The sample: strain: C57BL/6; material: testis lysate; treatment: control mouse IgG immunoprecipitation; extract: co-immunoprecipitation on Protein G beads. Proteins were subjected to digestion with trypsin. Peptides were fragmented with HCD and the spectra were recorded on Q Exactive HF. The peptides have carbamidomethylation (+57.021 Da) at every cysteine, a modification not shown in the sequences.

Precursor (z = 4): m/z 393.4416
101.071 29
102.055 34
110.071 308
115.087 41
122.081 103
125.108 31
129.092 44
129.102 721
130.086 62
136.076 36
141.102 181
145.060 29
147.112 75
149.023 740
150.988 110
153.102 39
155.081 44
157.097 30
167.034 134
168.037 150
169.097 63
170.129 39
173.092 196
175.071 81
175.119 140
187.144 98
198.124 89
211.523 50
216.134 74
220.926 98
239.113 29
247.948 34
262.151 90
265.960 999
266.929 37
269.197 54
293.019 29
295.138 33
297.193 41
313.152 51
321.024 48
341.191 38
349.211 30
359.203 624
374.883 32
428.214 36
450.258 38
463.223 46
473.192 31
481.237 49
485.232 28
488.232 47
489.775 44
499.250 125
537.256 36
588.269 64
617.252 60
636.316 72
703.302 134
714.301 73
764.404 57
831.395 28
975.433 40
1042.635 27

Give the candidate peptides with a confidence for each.
DSKPAPGSKDNDPSR
Probability correct: 99%

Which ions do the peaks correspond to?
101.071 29 unknown
102.055 34 unknown
110.071 308 unknown
115.087 41 unknown
122.081 103 unknown
125.108 31 unknown
129.092 44 unknown
129.102 721 unknown
130.086 62 unknown
136.076 36 unknown
141.102 181 unknown
145.060 29 unknown
147.112 75 unknown
149.023 740 unknown
150.988 110 unknown
153.102 39 unknown
155.081 44 unknown
157.097 30 unknown
167.034 134 unknown
168.037 150 unknown
169.097 63 unknown
170.129 39 unknown
173.092 196 unknown
175.071 81 a2
175.119 140 y1
187.144 98 unknown
198.124 89 unknown
211.523 50 unknown
216.134 74 unknown
220.926 98 unknown
239.113 29 unknown
247.948 34 unknown
262.151 90 y2
265.960 999 unknown
266.929 37 unknown
269.197 54 unknown
293.019 29 unknown
295.138 33 unknown
297.193 41 KPA internal
313.152 51 b3-H2O
321.024 48 unknown
341.191 38 y3-H2O
349.211 30 unknown
359.203 624 y3
374.883 32 unknown
428.214 36 b4
450.258 38 unknown
463.223 46 unknown
473.192 31 unknown
481.237 49 b5-H2O
485.232 28 PGSKD internal
488.232 47 y9 2+
489.775 44 unknown
499.250 125 b5
537.256 36 unknown
588.269 64 y5
617.252 60 unknown
636.316 72 unknown
703.302 134 y6
714.301 73 unknown
764.404 57 unknown
831.395 28 y7
975.433 40 y9
1042.635 27 unknown

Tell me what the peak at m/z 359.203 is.
m/z 359.203 is due to y3, that is, the last 3 residues (PSR), charge 1+.

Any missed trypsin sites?
The number of missed sites is 1: after K9.

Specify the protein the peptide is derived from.
Succinyl-CoA:3-ketoacid coenzyme A transferase 2A, mitochondrial (Oxct2a, Q9JJN4), residues 286 to 300; number of other genes with the same peptide: 1.

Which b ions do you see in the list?
b4 and b5.